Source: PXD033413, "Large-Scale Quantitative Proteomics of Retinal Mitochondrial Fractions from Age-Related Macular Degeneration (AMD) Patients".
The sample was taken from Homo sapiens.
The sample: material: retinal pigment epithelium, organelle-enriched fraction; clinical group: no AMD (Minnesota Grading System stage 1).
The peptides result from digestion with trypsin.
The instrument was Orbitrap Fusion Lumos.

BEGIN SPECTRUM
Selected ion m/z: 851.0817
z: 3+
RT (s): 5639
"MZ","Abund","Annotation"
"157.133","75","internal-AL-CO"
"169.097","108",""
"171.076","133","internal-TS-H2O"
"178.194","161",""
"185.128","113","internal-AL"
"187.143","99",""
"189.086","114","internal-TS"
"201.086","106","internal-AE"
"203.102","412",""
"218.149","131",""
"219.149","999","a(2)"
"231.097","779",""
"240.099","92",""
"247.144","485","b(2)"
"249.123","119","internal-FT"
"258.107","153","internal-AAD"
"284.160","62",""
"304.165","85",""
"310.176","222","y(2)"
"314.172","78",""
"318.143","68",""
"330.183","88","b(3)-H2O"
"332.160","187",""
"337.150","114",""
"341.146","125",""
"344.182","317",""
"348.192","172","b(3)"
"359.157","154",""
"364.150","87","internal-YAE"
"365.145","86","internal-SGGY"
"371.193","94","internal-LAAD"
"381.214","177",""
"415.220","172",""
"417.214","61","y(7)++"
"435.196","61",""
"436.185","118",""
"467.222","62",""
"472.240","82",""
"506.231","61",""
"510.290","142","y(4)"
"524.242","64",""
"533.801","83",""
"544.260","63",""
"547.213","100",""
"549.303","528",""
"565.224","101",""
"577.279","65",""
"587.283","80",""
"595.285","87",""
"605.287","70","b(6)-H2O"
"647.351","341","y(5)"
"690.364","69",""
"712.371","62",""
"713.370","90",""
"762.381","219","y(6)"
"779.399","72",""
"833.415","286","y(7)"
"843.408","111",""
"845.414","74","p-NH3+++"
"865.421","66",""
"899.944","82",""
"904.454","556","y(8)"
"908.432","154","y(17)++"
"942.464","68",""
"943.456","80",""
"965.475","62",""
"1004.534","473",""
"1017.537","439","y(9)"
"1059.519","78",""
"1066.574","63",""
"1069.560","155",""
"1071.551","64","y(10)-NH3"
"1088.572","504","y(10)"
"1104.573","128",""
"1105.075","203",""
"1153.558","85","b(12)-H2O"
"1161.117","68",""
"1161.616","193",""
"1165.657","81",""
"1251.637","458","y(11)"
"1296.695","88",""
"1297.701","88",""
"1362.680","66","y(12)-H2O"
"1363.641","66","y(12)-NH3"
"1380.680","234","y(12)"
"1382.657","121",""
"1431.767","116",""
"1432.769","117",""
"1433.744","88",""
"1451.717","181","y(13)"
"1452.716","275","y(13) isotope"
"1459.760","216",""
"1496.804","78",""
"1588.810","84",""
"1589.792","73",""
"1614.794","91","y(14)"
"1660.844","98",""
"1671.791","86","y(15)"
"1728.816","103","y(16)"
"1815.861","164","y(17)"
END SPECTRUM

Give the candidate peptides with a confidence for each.
VFTSSTISGGYAEYALAADHTVYK
Confidence in the match: very strong
Competing matches: -

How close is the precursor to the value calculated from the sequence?
Expected m/z 851.0832; deviation -1.8 ppm.

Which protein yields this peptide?
Quinone oxidoreductase (CRYZ, Q08257), residues 93 to 116.